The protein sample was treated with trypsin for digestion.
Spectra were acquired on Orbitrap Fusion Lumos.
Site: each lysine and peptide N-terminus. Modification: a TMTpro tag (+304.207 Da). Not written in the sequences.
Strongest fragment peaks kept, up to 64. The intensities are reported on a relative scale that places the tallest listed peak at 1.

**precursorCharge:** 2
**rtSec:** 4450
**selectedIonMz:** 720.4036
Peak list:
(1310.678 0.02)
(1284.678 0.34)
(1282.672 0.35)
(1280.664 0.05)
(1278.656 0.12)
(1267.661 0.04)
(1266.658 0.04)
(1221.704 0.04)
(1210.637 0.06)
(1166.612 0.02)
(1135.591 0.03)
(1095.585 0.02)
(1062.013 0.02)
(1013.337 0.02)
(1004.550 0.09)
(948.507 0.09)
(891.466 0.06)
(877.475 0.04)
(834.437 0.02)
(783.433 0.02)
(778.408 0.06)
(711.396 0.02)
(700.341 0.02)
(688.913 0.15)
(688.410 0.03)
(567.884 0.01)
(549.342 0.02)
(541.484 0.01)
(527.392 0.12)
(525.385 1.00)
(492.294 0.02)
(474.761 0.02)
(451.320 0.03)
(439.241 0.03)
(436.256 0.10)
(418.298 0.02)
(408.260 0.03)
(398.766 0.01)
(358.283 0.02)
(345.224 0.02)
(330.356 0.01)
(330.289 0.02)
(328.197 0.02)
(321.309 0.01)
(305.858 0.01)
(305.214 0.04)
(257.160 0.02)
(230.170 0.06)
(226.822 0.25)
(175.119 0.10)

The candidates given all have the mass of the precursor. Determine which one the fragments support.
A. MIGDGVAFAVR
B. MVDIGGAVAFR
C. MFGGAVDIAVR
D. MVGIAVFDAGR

Answer A: MIGDGVAFAVR.

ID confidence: almost certain
Matched peaks: y1 at 175.119 | y3 at 345.224 | y4 at 492.294 | y8 at 834.437 | y9 at 891.466 | y10 at 1004.550 | b1 at 436.256 | b2 at 549.342 | b5 at 778.408 | b6 at 877.475 | b7 at 948.507 | b8 at 1095.585 | b9 at 1166.612 | y2-NH3 at 257.160 | y3-NH3 at 328.197 | a1 at 408.260 | prec-H2O 2+ at 711.396 | intact tag at 305.214